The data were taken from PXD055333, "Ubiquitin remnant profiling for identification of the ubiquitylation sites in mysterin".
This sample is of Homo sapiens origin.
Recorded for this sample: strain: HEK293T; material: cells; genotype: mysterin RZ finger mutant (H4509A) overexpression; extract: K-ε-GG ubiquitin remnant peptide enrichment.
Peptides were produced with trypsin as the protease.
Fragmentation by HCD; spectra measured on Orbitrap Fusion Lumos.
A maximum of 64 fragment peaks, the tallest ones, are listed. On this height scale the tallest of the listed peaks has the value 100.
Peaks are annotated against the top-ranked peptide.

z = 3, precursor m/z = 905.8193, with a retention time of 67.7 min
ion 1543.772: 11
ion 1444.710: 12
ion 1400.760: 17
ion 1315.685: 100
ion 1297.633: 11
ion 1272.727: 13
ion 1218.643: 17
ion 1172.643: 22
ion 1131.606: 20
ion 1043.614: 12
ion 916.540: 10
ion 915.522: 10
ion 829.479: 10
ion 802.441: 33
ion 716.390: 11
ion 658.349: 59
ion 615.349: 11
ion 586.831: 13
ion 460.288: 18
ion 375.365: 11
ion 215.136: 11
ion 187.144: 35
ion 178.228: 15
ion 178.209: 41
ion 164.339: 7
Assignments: 460.288 (y3), 802.441 (y6), 915.522 (y7), 1131.606 (y9), 1218.643 (y10), 1315.685 (y11), 658.349 (y11(2+)), 1444.710 (y12), 1543.772 (y13), 215.136 (b2), 615.349 (b5), 716.390 (b6), 829.479 (b7), 1043.614 (b9), 1172.643 (b10), 586.831 (b10(2+)), 1400.760 (b12), 187.144 (a2)
Proposed peptides: {"TLTGK[GG]TITLEVEPSDTIENVK[GG]AK": "70%", "something unlisted": "30%"}
Neutral mass: 2714.436 Da